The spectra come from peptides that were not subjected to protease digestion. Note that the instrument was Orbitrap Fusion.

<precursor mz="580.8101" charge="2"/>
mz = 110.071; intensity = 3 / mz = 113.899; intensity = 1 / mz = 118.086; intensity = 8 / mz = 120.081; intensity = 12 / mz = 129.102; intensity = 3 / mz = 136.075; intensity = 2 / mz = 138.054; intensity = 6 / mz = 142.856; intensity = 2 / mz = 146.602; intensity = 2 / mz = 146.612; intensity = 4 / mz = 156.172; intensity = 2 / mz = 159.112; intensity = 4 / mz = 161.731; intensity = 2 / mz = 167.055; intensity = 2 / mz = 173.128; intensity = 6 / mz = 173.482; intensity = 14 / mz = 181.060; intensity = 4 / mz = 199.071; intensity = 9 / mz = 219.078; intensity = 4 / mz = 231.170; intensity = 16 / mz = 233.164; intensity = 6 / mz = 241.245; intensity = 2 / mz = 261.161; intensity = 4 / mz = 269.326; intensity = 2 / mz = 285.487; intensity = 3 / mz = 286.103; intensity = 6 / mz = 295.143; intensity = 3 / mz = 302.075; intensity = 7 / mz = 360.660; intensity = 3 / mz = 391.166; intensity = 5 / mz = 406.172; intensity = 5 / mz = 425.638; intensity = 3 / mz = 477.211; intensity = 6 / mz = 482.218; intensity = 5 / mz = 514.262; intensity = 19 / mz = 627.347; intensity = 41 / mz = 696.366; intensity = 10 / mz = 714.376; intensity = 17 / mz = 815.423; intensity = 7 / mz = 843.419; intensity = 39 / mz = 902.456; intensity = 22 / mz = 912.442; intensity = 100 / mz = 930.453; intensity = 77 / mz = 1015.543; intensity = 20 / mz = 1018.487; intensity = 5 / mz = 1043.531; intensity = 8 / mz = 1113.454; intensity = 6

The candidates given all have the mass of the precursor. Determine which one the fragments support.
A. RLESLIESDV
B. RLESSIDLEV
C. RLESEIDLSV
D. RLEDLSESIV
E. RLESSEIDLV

(D)

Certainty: 0.99
Fragment assignments: 118.09 y1; 231.17 y2; 514.26 b4; 627.35 b5; 696.37 b6-H2O; 714.38 b6; 815.42 a7; 843.42 b7; 902.46 a8; 912.44 b8-H2O; 930.45 b8; 1015.54 a9; 1043.53 b9